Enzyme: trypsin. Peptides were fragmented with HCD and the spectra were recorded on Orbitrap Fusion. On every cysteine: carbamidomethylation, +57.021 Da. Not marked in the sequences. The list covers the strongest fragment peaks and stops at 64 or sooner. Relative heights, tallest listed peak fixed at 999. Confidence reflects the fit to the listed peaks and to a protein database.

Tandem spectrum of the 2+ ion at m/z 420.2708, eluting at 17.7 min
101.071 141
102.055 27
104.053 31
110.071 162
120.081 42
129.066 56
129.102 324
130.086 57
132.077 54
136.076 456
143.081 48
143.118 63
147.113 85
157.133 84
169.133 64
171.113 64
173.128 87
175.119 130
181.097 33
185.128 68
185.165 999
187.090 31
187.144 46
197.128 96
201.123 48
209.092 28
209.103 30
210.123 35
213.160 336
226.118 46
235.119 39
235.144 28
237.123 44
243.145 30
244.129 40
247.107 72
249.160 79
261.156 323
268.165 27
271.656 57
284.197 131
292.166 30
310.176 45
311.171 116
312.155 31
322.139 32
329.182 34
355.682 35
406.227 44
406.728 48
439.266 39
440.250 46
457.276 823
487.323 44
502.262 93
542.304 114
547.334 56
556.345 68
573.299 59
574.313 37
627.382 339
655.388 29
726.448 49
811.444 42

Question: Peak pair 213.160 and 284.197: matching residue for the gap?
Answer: The step is 71.037; alanine (A) has residue mass 71.037 and matches it.

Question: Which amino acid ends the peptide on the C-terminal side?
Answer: It is lysine (K).

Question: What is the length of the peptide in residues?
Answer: It has 8 residues.

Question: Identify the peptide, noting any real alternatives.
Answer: LVAVPVNK
Confidence: high
Runners-up: none in contention

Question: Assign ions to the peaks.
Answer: {"129.102": "y_1-H2O", "130.086": "y_1-NH3", "143.118": "internal-VA-CO", "147.113": "y_1", "169.133": "internal-VP-CO", "171.113": "internal-VA", "185.165": "a_2", "197.128": "internal-VP", "213.160": "b_2", "243.145": "y_2-H2O", "244.129": "y_2-NH3", "261.156": "y_2", "268.165": "internal-AVP", "284.197": "b_3", "311.171": "internal-PVN", "439.266": "y_4-H2O", "440.250": "y_4-NH3", "457.276": "y_4", "556.345": "y_5", "627.382": "y_6", "726.448": "y_7"}

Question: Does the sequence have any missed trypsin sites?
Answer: The peptide contains none.

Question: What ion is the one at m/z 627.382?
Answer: Identity of m/z 627.382: y_6 - the last 6 residues (AVPVNK), charge 1+.